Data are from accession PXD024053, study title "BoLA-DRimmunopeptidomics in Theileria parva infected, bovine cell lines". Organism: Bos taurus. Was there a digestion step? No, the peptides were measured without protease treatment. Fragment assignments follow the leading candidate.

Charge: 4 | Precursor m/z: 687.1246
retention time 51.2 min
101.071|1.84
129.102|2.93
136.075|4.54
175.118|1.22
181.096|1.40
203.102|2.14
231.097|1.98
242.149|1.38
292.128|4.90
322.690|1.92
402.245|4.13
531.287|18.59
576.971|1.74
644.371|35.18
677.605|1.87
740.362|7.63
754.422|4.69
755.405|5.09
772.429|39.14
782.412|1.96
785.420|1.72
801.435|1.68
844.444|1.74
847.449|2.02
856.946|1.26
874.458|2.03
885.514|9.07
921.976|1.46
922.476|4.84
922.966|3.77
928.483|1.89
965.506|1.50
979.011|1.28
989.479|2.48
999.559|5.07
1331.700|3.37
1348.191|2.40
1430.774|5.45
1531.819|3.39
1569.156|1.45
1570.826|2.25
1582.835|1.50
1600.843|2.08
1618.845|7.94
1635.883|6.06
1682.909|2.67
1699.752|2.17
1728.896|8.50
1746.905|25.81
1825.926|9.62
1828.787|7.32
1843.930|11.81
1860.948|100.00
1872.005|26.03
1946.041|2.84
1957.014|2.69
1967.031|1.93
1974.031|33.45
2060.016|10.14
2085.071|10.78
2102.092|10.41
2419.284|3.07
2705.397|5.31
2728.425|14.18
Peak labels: 175.118 [y1 +R]; 402.245 [y3 +NL]; 531.287 [y4 +E]; 644.371 [y5 +L]; 322.690 [y5^2]; 772.429 [y6 +Q]; 885.514 [y7 +L]; 999.559 [y8 +N]; 1872.005 [y16]; 292.128 [b2 +YQ]; 874.458 [b7]; 989.479 [b8 +D]; 1331.700 [b11 +KLT]; 1430.774 [b12 +V]; 1531.819 [b13 +T]; 1618.845 [b14 +S]; 1746.905 [b15 +Q]; 1860.948 [b16 +N]; 1974.031 [b17 +L]; 2102.092 [b18 +Q]; 754.422 [y6-H2O]; 755.405 [y6-NH3]; 1600.843 [b14-H2O]; 1728.896 [b15-H2O]; 1843.930 [b16-NH3]; 921.976 [b16-H2O^2]; 1957.014 [b17-NH3]; 979.011 [b17-NH3^2]; 2085.071 [b18-NH3]; 1946.041 [a17]; 242.149 [int LQ]; 101.071 [imm Q]; 136.075 [imm Y]
Candidate: YQQQGRLDKLTVTSQNLQLENLR
Probability: 99%
Mods: none | Molecular formula: C117H197N37O39 | Calculated mass: 2744.4569 Da | Error: +4.5 ppm | Intensity explained: 78%